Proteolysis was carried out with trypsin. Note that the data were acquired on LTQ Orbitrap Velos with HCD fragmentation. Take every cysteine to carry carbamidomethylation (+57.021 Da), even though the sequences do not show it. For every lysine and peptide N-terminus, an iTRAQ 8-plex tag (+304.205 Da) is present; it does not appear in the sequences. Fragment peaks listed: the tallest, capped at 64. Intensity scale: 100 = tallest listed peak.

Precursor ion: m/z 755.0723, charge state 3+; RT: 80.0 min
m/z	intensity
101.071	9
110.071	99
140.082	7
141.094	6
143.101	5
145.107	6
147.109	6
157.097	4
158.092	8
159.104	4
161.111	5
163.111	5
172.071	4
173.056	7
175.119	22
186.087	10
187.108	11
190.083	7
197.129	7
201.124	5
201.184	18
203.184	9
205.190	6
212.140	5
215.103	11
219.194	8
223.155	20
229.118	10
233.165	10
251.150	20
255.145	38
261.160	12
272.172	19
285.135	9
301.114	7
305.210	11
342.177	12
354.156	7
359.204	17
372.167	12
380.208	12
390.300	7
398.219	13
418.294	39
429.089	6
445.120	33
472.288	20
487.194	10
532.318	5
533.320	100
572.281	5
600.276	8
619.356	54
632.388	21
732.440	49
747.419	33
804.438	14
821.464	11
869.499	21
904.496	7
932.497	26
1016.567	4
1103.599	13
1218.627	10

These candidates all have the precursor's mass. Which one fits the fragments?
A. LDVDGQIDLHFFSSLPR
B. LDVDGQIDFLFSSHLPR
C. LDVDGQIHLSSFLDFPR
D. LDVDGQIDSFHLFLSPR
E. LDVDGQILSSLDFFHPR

D, that is, LDVDGQIDSFHLFLSPR. A count of matched b and y ions gives 11 for A, 10 for B, 9 for C, 16 for D and 9 for E.

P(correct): 0.99
Ion assignments: b(2) = 533.320, imm. H = 110.071, y(5) = 619.356, y(6) = 732.440, b(1) = 418.294, y(2)-NH3 = 255.145, b(4) = 747.419, b(6) = 932.497, y(1) = 175.119, b(3) = 632.388, y(7) = 869.499, y(4) = 472.288, internal HL = 251.150, internal HL-CO = 223.155, y(2) = 272.172, y(3) = 359.204, b(5) = 804.438, y(9) = 1103.599, internal FHL = 398.219, y(3)-NH3 = 342.177, internal LF = 261.160, internal SFH = 372.167, internal DV-CO = 187.108, internal DV = 215.103, cleaved tag = 305.210, internal DSFH = 487.194, internal GQ = 186.087, y(10) = 1218.627, internal ID = 229.118, internal LF-CO = 233.165, internal FH = 285.135, imm. Q = 101.071, y(1)-NH3 = 158.092, internal DGQ = 301.114, internal DG = 173.056, a(1) = 390.300, internal SFH-H2O = 354.156, a(6) = 904.496, internal LS = 201.124, y(8) = 1016.567